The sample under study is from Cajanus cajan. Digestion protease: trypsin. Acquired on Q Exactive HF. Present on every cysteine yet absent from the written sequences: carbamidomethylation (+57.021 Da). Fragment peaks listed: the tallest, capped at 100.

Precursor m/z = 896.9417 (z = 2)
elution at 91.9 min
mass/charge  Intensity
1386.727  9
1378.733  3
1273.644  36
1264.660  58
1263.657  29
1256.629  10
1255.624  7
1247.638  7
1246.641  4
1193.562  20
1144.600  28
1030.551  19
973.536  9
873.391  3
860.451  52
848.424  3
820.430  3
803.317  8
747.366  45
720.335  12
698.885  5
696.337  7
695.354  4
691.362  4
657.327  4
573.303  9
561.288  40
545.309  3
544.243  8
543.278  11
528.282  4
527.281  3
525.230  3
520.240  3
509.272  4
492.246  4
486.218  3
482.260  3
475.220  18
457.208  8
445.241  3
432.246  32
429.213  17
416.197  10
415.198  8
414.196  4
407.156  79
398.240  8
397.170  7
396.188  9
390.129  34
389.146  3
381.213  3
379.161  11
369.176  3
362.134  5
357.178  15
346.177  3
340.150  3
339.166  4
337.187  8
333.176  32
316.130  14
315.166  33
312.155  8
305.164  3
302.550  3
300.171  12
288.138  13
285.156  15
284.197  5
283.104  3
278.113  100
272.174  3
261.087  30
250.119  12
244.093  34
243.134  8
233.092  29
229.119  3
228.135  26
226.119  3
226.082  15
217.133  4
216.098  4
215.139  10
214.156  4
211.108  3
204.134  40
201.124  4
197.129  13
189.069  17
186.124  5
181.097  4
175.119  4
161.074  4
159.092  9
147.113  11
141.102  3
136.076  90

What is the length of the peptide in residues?
The peptide is 15 residues long.

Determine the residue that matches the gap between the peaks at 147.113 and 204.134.
gap=57.021; residue=glycine (G); residue mass=57.021

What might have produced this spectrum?
YNEIENGILWEVEGK [very high, 99%]

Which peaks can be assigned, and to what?
| m/z | ion |
|---|---|
| 278.11 | b(2) |
| 136.08 | imm. Y |
| 407.16 | b(3) |
| 860.45 | y(7) |
| 747.37 | y(6) |
| 204.13 | y(2) |
| 561.29 | y(5) |
| 1273.64 | y(11) |
| 390.13 | b(3)-NH3 |
| 244.09 | internal NE |
| 315.17 | y(3)-H2O |
| 432.25 | y(4) |
| 333.18 | y(3) |
| 261.09 | b(2)-NH3 |
| 1144.60 | y(10) |
| 1030.55 | y(9) |
| 429.21 | internal LWE |
| 357.18 | internal NEI |
| 226.08 | internal NE-H2O |
| 285.16 | internal NGI |
| 316.13 | internal WE |
| 300.17 | internal LW |
| 250.12 | a(2) |
| 543.28 | y(5)-H2O |
| 147.11 | y(1) |
| 379.16 | a(3) |
| 215.14 | internal EI-CO |
| 159.09 | imm. W |
| 1386.73 | y(12) |
| 973.54 | y(8) |
| 243.13 | internal EI |
| 415.20 | internal WEV |
| 398.24 | internal NGIL |
| 544.24 | internal WEVE |
| 803.32 | b(7)-NH3 |
| 1255.62 | y(11)-H2O |
| 284.20 | internal GIL |
| 186.12 | y(2)-H2O |
| 414.20 | internal IENG |
| 216.10 | internal NE-CO |
| 201.12 | internal EV-CO |
| 528.28 | internal LWEV |
| 492.25 | a(4) |
| 339.17 | internal NEI-H2O |
| 211.11 | internal EV-H2O |
| 229.12 | internal EV |
| 486.22 | internal NEIE |
| 389.15 | b(3)-H2O |
| 520.24 | b(4) |
| 272.17 | internal LW-CO |
Probably mixed in: GMVQIPFTNITENTVK, 2+, precursor 896.47. Ions: b(2) 189.07, b(3) 288.14, b(4) 416.20, y(6) 691.36, y(11) 1263.66